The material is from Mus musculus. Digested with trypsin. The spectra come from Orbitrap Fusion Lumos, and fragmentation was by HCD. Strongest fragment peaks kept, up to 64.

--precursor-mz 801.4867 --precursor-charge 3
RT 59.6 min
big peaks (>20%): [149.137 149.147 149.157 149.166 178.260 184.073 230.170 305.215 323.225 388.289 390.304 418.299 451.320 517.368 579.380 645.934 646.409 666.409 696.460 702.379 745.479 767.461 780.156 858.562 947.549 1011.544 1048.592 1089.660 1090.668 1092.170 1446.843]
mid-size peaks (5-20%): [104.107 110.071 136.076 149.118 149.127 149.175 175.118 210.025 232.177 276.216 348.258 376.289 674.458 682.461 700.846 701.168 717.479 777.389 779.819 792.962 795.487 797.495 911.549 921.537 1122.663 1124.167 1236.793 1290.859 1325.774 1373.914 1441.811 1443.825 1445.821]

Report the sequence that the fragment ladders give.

The precursor at m/z 801.4867, charge 3+, has a neutral mass of 2401.438 Da.

y ions: C-terminus first, starting mass water plus a proton (19.018):
y1 451.320: +432.302 = K(+304.21)
y2 579.380: +128.060 = Q
y3 666.409: +87.029 = S
y4 767.461: +101.052 = T
y6 1011.544: +244.083 = a gap, perhaps D + E, or M(+15.99) + P
Gap between the last y ion and the whole peptide (MH+): 1390.90 = a gap that this step does not resolve

b-ion series, N-terminus onward, starting at 1.007 (a proton):
b1 418.299: +417.292 = L/I with the terminal +304.21
b2 517.368: +99.069 = V
b3 646.409: +129.041 = E
b4 745.479: +99.070 = V
b5 858.562: +113.083 = L/I
b6 1290.859: +432.297 = K(+304.21)

Given the precursor mass, the b ion at 1290.859 and the y ion at 1011.544 break bonds that are 101.05 apart: T

Sequence with mass gaps: (tmtpro)-LVEVLK(tmtpro)T<gap 244.083>TSQK(tmtpro). Read L as L or I.

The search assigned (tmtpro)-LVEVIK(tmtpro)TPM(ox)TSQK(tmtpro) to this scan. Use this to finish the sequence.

PM(ox) accounts for the 244.083 gap (calc. 244.088).
Its calculated mass is 2401.444 Da, and the precursor gives 2401.438.

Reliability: confident
Marked peaks: whole tag at 305.215; a1 at 390.304; b1 at 418.299; y1 at 451.320; b2 at 517.368; y2 at 579.380; b6(2+) at 645.934; b3 at 646.409; y3 at 666.409; b7(2+) at 696.460; a4 at 717.479; b4 at 745.479; y4 at 767.461; parent-64(3+) at 780.156; parent-18(3+) at 795.487; b5 at 858.562; y6-64 at 947.549; y6 at 1011.544; y7-64 at 1048.592; b6 at 1290.859; b7-18 at 1373.914